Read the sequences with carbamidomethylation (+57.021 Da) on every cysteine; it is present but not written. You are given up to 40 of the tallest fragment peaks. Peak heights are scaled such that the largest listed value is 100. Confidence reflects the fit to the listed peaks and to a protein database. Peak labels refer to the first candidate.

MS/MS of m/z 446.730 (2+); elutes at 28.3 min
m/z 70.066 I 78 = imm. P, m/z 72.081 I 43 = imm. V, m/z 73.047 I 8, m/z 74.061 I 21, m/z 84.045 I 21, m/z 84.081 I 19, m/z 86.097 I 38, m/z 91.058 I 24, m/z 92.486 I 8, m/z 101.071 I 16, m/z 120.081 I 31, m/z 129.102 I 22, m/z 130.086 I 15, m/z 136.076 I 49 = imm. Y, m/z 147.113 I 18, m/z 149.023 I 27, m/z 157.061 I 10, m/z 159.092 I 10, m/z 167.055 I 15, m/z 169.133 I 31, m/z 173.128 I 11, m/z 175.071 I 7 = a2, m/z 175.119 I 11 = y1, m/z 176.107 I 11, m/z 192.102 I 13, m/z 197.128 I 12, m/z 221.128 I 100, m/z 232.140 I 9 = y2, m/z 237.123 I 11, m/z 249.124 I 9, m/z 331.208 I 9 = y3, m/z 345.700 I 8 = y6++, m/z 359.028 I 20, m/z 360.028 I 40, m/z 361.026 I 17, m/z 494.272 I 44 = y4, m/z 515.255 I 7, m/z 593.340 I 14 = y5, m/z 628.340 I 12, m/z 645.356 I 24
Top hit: SDPVYVGR
P(correct): 0.99
Other candidates: none
PTMs: none | Elemental formula: C39H61N11O13 | Share of listed intensity explained: 31% | Bond coverage: 6 of 7 | From protein: protein-glutamine gamma-glutamyltransferase (tgm2l, A0A671VEC6) | Protein's organism: Sparus aurata | Precursor neutral mass: 891.445 Da | Order not shown by the fragments: S1-D2

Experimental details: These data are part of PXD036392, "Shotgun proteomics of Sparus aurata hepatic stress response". The biological material was derived from Sparus aurata. Proteins were proteolysed with trypsin. For these measurements the instrument was Q Exactive.